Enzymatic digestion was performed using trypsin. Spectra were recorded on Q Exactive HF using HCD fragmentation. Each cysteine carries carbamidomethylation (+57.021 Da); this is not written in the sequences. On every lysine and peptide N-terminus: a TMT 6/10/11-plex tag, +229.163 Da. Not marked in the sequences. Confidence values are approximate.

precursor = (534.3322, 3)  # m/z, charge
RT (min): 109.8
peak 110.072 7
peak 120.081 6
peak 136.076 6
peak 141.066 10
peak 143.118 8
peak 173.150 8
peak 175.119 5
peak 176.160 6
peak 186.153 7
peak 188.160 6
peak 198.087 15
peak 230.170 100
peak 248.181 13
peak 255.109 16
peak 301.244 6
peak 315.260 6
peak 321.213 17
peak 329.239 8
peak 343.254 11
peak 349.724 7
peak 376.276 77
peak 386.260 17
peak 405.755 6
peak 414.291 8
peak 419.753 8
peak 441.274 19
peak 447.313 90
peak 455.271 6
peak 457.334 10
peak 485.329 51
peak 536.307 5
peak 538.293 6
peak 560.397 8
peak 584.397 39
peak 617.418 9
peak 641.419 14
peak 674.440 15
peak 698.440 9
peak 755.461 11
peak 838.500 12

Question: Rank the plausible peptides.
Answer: VGVVGGGTAGGLAK
P(correct): 0.99
Alternative assignments: none in contention

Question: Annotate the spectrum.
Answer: 230.170 is tag ion | 301.244 is a1 | 329.239 is b1 | 376.276 is y1 | 386.260 is b2 | 447.313 is y2 | 457.334 is a3 | 485.329 is b3 | 560.397 is y3 | 584.397 is b4 | 617.418 is y4 | 641.419 is b5 | 674.440 is y5 | 698.440 is b6 | 755.461 is b7 | 838.500 is b8-H2O

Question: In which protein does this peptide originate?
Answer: Alcohol dehydrogenase-like N-terminal domain-containing protein (EMIHUDRAFT_461839, R1BBK2), residues 198 to 211; number of other genes with the same peptide: 1.